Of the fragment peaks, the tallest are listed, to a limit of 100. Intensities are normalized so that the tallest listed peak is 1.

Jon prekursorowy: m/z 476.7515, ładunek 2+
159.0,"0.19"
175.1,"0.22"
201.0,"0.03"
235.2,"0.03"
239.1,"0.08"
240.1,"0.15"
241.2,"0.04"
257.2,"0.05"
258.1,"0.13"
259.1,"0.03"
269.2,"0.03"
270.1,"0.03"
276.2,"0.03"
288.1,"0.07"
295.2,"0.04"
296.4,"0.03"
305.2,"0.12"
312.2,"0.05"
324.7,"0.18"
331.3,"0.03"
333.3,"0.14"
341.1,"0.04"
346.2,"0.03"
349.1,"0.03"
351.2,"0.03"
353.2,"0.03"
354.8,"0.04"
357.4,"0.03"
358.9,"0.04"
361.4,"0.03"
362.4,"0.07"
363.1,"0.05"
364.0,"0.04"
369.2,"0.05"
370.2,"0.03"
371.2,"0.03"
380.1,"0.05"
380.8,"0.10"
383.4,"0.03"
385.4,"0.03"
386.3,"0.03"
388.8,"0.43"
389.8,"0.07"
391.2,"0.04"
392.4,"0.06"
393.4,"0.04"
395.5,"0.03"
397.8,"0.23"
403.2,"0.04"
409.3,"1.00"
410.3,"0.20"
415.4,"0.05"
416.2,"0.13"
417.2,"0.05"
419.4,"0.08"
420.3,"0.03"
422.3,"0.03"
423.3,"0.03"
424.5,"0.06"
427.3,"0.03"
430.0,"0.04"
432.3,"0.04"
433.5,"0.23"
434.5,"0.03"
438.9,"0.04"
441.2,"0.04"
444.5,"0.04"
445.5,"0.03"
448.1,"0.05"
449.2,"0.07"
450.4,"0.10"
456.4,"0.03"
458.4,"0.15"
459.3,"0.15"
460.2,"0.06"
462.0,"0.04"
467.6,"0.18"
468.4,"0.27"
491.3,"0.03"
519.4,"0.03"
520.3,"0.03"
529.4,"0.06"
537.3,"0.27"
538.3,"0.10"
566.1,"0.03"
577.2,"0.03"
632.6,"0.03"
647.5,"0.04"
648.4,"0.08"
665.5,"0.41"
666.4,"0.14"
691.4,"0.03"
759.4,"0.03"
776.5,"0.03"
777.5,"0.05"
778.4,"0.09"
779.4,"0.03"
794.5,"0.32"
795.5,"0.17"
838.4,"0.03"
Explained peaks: [(175.1, "y1 +R"), (312.2, "y2 +H"), (409.3, "y3 +P"), (537.3, "y4 +K"), (665.5, "y5 +Q"), (333.3, "y5(2+)"), (794.5, "y6 +E"), (397.8, "y6(2+)"), (433.5, "y7(2+) +A"), (159.0, "b2 +SA"), (288.1, "b3 +E"), (416.2, "b4 +Q"), (778.4, "b7 +KPH"), (295.2, "y2-17"), (776.5, "y6-18"), (777.5, "y6-17"), (388.8, "y6-18(2+)"), (270.1, "b3-18"), (410.3, "y3+i"), (417.2, "b4+i"), (538.3, "y4+i"), (666.4, "y5+i"), (779.4, "b7+i"), (795.5, "y6+i")]
Plausible peptides:
1. SAEQKPHR | 99%
PTMs: none
Error: -0.2 ppm
Bond coverage: 7 of 7
Cleavage: one end was not made by the enzyme
Residues whose order the peaks leave open: none

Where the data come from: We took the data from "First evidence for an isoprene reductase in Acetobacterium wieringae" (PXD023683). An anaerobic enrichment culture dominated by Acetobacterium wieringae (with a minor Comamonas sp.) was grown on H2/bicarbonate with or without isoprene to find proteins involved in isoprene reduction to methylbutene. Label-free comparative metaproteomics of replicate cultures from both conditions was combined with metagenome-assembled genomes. The sample: organism: enrichment culture (Acetobacterium wieringae and Comamonas sp.); material: cells; medium: H2/bicarbonate minimal medium; treatment: isoprene; time: 10 days. Protein cleavage by trypsin. The fragmentation method was HCD, and the measurements were made on Orbitrap Fusion Lumos. MS2 resolution: low (0.5 m/z tolerance).